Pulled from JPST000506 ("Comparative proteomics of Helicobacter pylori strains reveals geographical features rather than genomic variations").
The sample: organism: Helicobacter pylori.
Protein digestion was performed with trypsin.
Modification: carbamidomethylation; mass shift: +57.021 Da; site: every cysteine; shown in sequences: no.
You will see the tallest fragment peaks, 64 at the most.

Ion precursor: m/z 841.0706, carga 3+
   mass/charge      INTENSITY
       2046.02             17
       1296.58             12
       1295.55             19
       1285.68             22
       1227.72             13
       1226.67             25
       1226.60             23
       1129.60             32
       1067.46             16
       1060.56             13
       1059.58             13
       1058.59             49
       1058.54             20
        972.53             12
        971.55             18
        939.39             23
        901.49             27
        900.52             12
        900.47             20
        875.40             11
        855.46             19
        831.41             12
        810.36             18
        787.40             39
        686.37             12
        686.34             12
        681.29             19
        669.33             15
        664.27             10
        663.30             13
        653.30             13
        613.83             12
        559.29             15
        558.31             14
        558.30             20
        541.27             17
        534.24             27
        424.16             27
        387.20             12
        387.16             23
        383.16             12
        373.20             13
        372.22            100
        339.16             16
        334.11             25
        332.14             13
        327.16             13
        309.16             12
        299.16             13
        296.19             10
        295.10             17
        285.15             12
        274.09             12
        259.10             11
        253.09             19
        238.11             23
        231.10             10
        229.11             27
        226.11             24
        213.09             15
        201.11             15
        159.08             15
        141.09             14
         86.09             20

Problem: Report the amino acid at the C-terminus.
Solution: The residue is lysine (K).

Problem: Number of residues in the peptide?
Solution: Residue count: 21.

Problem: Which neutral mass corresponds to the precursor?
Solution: 2520.190 Da, the result of (m/z minus 1.00728) times 3.

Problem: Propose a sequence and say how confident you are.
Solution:
1. SLWM[Oxidation]FEEQIDPASALTQWPQK - high, 99%

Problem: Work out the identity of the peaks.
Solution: 372.22 y3, 787.40 y6, 1129.60 y10, 534.24 b4, 1226.67 y11, 939.39 b7, 1058.54 y9, 1295.55 b10, 810.36 b6, 971.55 y8, 541.27 y4-NH3, 1067.46 b8, 669.33 y5-NH3, 558.31 y4, 663.30 b5-H2O, 387.20 b3, 613.83 y11^2, 686.37 y5, 875.40 b7-CH4SO

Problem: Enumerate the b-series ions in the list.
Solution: b3, b4, b6, b7, b8 and b10.